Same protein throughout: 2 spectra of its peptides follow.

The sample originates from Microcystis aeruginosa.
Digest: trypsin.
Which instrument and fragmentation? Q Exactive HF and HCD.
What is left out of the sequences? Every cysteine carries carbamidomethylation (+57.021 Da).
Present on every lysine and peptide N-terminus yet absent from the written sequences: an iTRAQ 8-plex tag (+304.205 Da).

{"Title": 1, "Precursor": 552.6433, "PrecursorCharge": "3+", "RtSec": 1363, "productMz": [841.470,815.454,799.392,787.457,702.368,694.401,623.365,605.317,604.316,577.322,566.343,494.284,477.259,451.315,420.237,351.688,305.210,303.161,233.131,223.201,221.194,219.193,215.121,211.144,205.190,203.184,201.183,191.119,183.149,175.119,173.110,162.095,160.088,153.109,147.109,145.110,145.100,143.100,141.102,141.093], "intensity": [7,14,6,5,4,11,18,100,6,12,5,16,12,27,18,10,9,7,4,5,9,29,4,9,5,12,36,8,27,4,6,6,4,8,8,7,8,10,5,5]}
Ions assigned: 451.315 y1 +K, 566.343 y2 +D, 623.365 y3 +G, 694.401 y4 +A, 841.470 y5 +F, 420.237 b1 +D, 477.259 b2 +G, 605.317 b3 +Q, 702.368 b4 +P, 815.454 b5 +L, 577.322 a3, 787.457 a5, 183.149 PL-CO internal, 211.144 PL internal, 305.210 tag ion
Sequence: DGQPLFAGDK
Match confidence: almost certain, 99%

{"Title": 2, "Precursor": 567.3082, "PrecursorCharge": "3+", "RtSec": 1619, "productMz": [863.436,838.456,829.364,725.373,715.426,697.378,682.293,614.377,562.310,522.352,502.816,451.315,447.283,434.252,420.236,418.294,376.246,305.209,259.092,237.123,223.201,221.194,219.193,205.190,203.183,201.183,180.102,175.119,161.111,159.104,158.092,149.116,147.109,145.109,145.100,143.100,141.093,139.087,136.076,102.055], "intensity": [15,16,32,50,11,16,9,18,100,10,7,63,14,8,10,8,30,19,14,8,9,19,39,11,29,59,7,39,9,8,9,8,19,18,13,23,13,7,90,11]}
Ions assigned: 451.315 y1 +K, 614.377 y2 +Y, 715.426 y3 +T, 376.246 b1 +A, 447.283 b2 +A, 562.310 b3 +D, 725.373 b4 +Y, 838.456 b5 +L, 697.378 a4, 136.076 imm(Y), 305.209 tag ion
Sequence: AADYLM(ox)TYK
Match confidence: almost certain, 99%

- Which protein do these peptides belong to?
  Glutamine synthetase (glnA, B0JXC2).

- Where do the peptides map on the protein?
  AADYLMTYK (234-242), DGQPLFAGDK (280-289).

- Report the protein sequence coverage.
  A total of 19 of 473 residues (4%).